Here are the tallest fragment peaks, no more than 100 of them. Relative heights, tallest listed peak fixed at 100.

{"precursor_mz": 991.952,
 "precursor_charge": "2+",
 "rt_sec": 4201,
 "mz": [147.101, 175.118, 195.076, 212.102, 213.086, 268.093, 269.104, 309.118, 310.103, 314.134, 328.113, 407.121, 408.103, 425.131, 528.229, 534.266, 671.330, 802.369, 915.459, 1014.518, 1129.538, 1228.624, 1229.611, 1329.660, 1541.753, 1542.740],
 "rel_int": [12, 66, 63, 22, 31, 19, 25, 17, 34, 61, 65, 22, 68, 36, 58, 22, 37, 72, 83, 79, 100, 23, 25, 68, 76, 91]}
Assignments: 175.118 y1, 534.266 y4, 671.330 y5, 802.369 y6, 915.459 y7, 1014.518 y8, 1129.538 y9, 1228.624 y10, 1329.660 y11, 1541.753 y13, 212.102 b2, 195.076 b2-NH3, 309.118 b3-H2O, 310.103 b3-NH3, 425.131 b4-NH3, 213.086 int PD, 269.104 int MH, 314.134 int PDT, 328.113 int PDD, 528.229 int PDTVD
Top candidate: NPDDPDTVDVIMHMLDR
Probability correct: 0.99
Molecular formula: C82H131N23O30S2 | Matched intensity: 81% | Cleavages seen: 11 of 16 | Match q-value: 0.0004 | From protein: Filaggrin-2 (FLG2, Q5D862) | Observed mass: 1981.889 Da | Order not shown by the fragments: N1-P2, P5-D6, M14-D16

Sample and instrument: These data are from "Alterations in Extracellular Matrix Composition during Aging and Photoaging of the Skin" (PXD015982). Species sampled: Homo sapiens. Sample details: material: skin, inner arm (sun-protected). Enzyme: trypsin. Acquired on LTQ Orbitrap Velos.